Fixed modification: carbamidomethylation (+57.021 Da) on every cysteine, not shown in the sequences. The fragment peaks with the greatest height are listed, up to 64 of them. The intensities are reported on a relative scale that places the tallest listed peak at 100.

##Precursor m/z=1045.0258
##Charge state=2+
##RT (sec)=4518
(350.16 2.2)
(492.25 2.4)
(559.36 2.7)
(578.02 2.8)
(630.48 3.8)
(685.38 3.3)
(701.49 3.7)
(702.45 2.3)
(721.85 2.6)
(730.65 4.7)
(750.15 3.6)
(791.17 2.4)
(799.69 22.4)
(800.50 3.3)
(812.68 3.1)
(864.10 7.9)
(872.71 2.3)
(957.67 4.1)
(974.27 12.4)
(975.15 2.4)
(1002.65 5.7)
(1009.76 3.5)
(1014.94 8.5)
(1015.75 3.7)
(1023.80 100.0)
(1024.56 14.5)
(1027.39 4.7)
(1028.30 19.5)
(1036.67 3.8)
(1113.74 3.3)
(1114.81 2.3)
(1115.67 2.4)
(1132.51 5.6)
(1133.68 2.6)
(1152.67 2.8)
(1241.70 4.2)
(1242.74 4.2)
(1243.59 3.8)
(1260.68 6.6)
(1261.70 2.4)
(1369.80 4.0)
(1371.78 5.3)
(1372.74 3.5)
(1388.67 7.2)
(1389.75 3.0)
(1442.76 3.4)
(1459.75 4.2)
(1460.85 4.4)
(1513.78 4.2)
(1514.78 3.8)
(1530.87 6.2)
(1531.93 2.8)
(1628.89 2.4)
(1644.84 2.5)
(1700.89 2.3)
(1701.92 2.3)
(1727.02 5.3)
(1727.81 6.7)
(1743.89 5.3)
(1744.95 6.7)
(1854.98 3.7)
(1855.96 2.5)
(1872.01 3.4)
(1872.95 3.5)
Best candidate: (+43.01)-VSFDVEQGARGAQAANVQKA
Estimated confidence: 85%
Mods: carbamylation on the N-terminus | Calculated mass: 2088.0348 Da | Precursor mass error: +1.1 ppm | Intensity explained: 42% | Backbone bonds with an ion: 13 of 19 | From protein: Cold shock protein CspC (cspC, P39158) | Position in protein: 47-66 | Measured neutral mass: 2088.037 Da
Assignments: 559.36 y5; 630.48 y6; 701.49 y7; 957.67 y10; 1113.74 y11; 1241.70 y13; 1369.80 y14; 685.38 y14²⁺; 799.69 y16²⁺; 974.27 y19²⁺; 492.25 b4; 1132.51 b10; 1260.68 b12; 1388.67 b13; 1459.75 b14; 1530.87 b15; 1644.84 b16; 1743.89 b17; 1872.01 b18; 1115.67 b10-NH3; 1242.74 b12-H2O; 1371.78 b13-NH3; 1442.76 b14-NH3; 1513.78 b15-NH3; 1854.98 b18-NH3; 1114.81 y11 isotope; 1133.68 b10 isotope; 1261.70 b12 isotope; 1372.74 b13-NH3 isotope; 1389.75 b13 isotope; 1460.85 b14 isotope; 1514.78 b15-NH3 isotope; 1531.93 b15 isotope; 1744.95 b17 isotope; 1855.96 b18-NH3 isotope; 1872.95 b18 isotope

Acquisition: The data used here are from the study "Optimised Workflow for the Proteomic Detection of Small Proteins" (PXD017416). Sample from Bacillus subtilis subsp. subtilis str. 168. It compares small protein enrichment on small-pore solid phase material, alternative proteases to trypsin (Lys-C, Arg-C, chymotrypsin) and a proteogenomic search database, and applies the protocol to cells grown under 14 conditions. Proteolysis: trypsin. MS2 fragmentation method: CID. Expect fragment mass errors of up to 0.5 m/z.